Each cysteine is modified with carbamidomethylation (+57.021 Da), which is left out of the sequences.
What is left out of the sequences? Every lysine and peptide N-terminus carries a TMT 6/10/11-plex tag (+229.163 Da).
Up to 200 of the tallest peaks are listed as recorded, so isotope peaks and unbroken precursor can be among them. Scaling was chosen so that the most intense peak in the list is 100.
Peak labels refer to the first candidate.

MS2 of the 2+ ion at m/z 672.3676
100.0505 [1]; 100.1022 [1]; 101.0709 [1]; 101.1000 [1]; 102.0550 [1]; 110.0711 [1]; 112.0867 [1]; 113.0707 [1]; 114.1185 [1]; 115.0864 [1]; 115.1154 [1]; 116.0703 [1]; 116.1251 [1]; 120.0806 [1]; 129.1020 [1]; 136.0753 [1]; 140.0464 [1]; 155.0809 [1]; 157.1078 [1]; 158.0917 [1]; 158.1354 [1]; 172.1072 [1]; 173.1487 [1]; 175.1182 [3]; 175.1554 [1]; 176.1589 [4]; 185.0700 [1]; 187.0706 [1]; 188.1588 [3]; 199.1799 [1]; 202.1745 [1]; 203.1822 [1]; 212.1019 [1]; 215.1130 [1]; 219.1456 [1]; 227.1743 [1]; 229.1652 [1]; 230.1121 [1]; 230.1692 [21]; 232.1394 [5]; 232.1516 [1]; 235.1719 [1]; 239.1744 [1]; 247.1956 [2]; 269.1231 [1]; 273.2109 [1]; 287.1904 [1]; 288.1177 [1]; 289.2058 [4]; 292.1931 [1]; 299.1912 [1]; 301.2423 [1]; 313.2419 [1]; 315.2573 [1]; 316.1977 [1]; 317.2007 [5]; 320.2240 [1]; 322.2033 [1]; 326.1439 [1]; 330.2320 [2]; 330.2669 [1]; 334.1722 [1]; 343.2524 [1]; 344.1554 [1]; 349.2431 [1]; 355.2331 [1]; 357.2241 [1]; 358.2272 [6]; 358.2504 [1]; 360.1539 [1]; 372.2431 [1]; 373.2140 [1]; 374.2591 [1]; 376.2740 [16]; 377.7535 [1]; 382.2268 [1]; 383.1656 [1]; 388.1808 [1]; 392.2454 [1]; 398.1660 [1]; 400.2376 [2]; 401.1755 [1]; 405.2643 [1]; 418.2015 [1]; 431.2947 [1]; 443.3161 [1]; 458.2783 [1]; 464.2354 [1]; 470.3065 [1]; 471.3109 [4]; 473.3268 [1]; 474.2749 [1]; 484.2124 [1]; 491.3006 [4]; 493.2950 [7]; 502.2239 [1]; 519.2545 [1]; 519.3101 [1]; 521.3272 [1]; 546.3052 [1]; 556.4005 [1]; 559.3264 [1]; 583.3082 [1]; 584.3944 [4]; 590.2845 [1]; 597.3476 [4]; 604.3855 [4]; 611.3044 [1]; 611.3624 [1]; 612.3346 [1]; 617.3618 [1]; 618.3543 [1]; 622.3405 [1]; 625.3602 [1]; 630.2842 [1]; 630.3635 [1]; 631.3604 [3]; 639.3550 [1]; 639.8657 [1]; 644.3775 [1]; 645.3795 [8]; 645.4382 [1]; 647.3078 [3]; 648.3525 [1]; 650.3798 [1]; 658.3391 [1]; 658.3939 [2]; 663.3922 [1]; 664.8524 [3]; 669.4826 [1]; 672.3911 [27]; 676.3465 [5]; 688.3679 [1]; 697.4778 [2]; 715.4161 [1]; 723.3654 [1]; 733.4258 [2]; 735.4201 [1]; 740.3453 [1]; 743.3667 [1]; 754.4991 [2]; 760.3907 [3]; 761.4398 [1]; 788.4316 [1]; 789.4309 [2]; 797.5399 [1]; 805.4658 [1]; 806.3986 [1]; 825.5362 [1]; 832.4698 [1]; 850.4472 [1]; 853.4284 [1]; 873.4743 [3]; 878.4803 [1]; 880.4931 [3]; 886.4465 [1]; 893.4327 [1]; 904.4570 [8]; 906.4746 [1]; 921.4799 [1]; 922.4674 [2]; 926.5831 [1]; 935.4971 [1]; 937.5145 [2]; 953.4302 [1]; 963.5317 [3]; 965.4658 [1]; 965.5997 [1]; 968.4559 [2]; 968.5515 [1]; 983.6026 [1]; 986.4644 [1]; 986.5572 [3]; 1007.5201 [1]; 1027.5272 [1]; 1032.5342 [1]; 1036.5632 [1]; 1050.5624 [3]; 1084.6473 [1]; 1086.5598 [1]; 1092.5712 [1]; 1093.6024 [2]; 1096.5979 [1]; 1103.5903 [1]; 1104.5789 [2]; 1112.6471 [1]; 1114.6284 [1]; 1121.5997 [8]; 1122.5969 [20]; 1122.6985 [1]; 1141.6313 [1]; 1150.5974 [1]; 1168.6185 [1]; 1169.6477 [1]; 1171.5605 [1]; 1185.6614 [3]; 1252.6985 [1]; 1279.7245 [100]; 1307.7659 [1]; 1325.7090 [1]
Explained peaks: {"102.06": "immonium E", "120.08": "immonium F", "230.17": "cleaved tag", "289.21": "a1", "317.20": "b1", "376.27": "y1", "400.24": "b2-64", "464.24": "b2", "474.27": "y2-17", "491.30": "y2", "583.31": "a3", "604.39": "y3", "611.30": "b3", "676.35": "b4-64", "715.42": "y4-18", "733.43": "y4", "740.35": "b4", "789.43": "b5-64", "853.43": "b5", "880.49": "y5", "904.46": "b6-64", "963.53": "y6-64", "968.46": "b6", "1027.53": "y6"}
ID: SM[Oxidation]FEIDK - probable, 90%
Precursor error: -0.1 ppm | Bond coverage: 6 of 6 | From protein: VWFA domain-containing protein (NEMVEDRAFT_v1g207953, A7S7E3)

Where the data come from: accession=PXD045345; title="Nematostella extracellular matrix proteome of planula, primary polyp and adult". Biological source: Nematostella vectensis. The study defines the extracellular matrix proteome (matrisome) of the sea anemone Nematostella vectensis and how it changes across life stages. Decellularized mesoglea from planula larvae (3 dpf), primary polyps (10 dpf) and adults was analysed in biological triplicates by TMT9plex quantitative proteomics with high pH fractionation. Recorded for this sample: material: decellularized mesoglea (extracellular matrix). Peptides were generated by digestion with trypsin. Data acquired on Q Exactive.